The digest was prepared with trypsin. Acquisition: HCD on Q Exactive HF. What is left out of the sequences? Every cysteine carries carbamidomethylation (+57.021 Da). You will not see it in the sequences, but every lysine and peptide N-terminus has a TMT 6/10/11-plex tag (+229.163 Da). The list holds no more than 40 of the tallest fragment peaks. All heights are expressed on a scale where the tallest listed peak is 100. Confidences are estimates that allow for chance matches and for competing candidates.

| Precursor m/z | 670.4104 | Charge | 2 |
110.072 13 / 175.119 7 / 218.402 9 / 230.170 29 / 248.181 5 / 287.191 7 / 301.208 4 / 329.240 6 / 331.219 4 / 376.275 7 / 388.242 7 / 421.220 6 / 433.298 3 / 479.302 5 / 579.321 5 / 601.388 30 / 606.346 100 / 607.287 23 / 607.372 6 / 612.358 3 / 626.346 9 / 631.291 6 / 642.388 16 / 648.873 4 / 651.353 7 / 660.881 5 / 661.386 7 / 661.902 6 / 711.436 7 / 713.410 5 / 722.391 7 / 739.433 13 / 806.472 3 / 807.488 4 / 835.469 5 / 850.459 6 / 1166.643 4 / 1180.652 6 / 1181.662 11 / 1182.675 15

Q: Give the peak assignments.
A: 376.275 (y1), 433.298 (y2), 601.388 (y4), 287.191 (b1), 626.346 (b4), 739.433 (b5), 711.436 (a5), 661.902 (p-NH3^2+), 230.170 (intact tag)

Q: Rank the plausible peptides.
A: GPQNIPAGK, high

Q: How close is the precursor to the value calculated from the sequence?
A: Theoretical m/z 670.4085; mass error +2.8 ppm.

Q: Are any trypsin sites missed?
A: Missed cleavages: none.

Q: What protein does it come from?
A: GATA zinc finger domain containing 2A (Gatad2a, A0ABK0LDI1), residues 192 to 200.